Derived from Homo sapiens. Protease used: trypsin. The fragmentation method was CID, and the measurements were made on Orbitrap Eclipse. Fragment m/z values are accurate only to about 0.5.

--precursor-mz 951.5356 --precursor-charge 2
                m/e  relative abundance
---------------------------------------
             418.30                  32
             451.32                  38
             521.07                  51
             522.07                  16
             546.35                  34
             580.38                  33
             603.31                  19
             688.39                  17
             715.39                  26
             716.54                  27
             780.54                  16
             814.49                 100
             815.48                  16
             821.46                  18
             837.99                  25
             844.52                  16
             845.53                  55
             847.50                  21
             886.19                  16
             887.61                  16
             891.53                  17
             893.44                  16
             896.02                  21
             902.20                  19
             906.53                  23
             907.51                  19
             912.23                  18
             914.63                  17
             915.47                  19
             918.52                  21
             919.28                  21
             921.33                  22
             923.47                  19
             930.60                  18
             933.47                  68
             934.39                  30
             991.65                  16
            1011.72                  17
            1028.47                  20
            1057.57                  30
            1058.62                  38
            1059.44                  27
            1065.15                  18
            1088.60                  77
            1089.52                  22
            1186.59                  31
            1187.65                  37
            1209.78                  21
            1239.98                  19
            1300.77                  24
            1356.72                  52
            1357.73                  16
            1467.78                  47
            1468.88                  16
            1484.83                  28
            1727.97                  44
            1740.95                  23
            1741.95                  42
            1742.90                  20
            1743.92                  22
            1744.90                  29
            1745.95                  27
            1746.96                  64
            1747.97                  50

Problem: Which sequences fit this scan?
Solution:
1) [+304.2071]-LQGLEQDVLQAIDR: 0.99

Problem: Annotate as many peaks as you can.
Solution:
y7 814.49
b7 1088.60
b5 845.53
y12 1356.72
y13-NH3 1467.78
b13 1727.97
b8 1187.65
b2 546.35
b1 418.30
y10 1186.59
y9 1057.57
y13 1484.83
b4 716.54
y6 715.39
b9 1300.77
b7 M+1 1089.52
b3 603.31
a4 688.39
y13-NH3 M+1 1468.88
y7 M+1 815.48
y12 M+1 1357.73

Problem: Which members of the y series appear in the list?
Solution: y6, y7, y9, y10, y12 and y13.

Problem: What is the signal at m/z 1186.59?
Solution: The peak at m/z 1186.59 is assigned to y10, which represents the last 10 residues (EQDVLQAIDR), charge 1+.

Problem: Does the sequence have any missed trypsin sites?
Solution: None.